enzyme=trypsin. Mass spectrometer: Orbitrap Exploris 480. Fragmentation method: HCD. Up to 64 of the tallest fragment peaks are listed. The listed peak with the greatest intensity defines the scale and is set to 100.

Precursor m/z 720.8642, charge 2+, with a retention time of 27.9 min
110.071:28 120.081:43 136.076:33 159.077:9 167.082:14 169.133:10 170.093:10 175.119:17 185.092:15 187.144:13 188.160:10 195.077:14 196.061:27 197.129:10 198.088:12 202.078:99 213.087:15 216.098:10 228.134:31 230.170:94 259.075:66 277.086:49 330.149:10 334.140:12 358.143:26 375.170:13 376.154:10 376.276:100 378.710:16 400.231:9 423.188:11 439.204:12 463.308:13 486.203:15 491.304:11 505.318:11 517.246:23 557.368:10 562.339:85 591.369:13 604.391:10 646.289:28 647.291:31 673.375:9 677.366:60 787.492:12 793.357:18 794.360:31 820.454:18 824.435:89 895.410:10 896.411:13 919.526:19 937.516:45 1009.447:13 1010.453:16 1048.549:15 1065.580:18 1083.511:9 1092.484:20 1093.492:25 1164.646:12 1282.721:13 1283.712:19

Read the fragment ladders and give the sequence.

Since the precursor at m/z 720.8642 has charge 2+, its neutral mass is 1439.714 Da.

y ladder as read from the C-terminus, with water plus a proton (19.018) as the base:
y1 376.276: +357.258 = K(+229.16)
y2 505.318: +129.042 = E
y3 562.339: +57.021 = G
y4 677.366: +115.027 = D
y5 824.435: +147.069 = F
y6 937.516: +113.081 = L/I
y7 1065.580: +128.064 = Q
y8 1164.646: +99.066 = V
Spacing between the final y ion and MH+: 276.08 = possibly E + M(+15.99) (order not shown)

b ladder, read from the N-terminal end, beginning with a proton (1.007):
b2 277.086: +276.079 = possibly E + M(+15.99) (order not shown)
b3 376.154: +99.068 = V

The steps fix [276.079 Da]VQLFDGEK[TMT6plex], where a mass stands for residues that they leave open. L = Leu or Ile.

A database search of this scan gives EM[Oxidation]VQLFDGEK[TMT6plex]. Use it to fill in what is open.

EM[Oxidation] accounts for the 276.079 gap (calc. 276.078).
The whole peptide comes to 1439.717 Da, against 1439.714 measured.

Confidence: high
Ion assignments: 120.08 [F immonium] | 213.09 [b2-CH4SO] | 228.13 [internal VQ] | 230.17 [cleaved tag] | 259.08 [b2-H2O] | 277.09 [b2] | 358.14 [b3-H2O] | 375.17 [internal M[Oxidation]VQ] | 376.15 [b3] | 376.28 [y1] | 486.20 [b4-H2O] | 505.32 [y2] | 562.34 [y3] | 677.37 [y4] | 824.44 [y5] | 937.52 [y6] | 1048.55 [y7-NH3] | 1065.58 [y7] | 1164.65 [y8]